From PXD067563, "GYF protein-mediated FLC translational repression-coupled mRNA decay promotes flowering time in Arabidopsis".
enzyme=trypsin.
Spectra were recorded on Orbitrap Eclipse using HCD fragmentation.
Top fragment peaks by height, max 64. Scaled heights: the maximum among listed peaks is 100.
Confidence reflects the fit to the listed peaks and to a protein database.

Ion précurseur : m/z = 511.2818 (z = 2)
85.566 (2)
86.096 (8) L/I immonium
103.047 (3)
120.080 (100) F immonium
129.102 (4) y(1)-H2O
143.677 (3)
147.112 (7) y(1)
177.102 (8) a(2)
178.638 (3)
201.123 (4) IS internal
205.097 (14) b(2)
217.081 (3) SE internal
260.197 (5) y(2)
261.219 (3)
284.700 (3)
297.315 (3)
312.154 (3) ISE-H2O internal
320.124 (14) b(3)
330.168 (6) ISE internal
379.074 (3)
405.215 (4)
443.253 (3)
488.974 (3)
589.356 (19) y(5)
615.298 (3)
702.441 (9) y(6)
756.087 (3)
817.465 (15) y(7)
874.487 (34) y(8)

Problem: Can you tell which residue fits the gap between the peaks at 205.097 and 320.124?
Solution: With a residue mass of 115.027, aspartate (D) matches the gap of 115.027.

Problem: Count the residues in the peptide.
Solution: 9 residues long.

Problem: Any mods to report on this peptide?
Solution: No modification to report.

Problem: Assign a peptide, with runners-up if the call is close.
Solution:
* FGDISELIK: 99%

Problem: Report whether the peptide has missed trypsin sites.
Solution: None were missed.

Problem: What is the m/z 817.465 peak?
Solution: What appears at m/z 817.465 is y(7), namely the last 7 residues (DISELIK), charge 1+.